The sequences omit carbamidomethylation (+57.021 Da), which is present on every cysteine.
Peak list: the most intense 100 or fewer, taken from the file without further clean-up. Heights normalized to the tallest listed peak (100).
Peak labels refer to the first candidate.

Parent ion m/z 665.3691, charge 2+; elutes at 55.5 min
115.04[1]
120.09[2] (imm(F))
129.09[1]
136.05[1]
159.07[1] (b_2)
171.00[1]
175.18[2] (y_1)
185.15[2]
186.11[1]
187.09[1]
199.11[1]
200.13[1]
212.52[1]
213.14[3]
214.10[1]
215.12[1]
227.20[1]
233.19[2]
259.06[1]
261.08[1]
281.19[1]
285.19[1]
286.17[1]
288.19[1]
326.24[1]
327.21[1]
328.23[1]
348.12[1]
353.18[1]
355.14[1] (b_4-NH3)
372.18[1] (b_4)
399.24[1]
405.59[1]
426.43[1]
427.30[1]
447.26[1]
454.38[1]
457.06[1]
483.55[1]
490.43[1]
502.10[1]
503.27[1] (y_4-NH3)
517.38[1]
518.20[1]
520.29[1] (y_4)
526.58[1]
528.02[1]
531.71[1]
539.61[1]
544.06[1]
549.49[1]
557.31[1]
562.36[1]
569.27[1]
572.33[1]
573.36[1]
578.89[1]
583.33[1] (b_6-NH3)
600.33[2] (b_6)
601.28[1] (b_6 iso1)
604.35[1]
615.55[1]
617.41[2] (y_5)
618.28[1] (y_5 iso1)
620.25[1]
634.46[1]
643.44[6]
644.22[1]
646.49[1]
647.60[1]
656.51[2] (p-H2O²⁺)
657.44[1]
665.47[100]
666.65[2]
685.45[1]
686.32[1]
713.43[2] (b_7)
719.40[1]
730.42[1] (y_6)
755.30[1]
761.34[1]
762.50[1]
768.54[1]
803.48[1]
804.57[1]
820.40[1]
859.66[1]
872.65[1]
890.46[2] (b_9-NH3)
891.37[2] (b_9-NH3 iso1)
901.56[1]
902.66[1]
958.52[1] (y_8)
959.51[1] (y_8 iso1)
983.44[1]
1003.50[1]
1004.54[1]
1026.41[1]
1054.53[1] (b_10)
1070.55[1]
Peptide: TGGRVELPPFTR - 99%
Chemical formula: C59H96N18O17
Theoretical neutral mass: 1328.7201 Da
Error: +2.7 ppm
Bond coverage: 7 of 11
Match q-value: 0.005
Observed mass: 1328.724 Da
Order taken from the database: T1-G2, G3-R4, V5-E6, P9-F10

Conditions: Organisms in this study: Rhizobium sp. Leaf68 and Sphingomonas sp. Leaf257. Digest: trypsin. Data were collected with HCD fragmentation on Orbitrap Fusion. MS2 resolution: low (0.5 m/z tolerance).